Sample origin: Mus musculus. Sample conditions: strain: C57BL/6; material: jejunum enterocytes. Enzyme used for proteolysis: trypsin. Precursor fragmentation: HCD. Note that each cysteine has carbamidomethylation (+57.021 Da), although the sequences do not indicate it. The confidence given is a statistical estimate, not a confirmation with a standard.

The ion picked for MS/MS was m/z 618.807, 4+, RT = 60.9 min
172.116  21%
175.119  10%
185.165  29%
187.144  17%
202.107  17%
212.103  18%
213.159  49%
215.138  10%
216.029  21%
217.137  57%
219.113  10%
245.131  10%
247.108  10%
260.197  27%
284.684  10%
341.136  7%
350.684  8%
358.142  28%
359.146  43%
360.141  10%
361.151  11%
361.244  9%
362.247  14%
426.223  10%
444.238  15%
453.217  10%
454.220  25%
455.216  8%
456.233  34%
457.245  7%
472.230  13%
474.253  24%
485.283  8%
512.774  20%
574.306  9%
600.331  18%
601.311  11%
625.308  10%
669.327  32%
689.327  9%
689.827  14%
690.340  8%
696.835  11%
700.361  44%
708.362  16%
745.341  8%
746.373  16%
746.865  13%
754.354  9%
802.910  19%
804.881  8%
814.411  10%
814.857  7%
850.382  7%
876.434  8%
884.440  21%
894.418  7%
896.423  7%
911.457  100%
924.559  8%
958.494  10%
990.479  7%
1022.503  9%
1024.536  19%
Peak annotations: 474.253 (y4) | 708.362 (y6) | 896.423 (y8) | 696.835 (y13^2) | 746.373 (y14^2) | 802.910 (y15^2) | 884.440 (y16^2) | 245.131 (b2) | 850.382 (b8-H2O) | 217.137 (a2)
Leading candidate: MIAGANFYIVGRDPAGMPHPETK
ID confidence: probable
PTMs: none
Theoretical neutral mass: 2471.2090 Da
Measured neutral mass: 2471.199 Da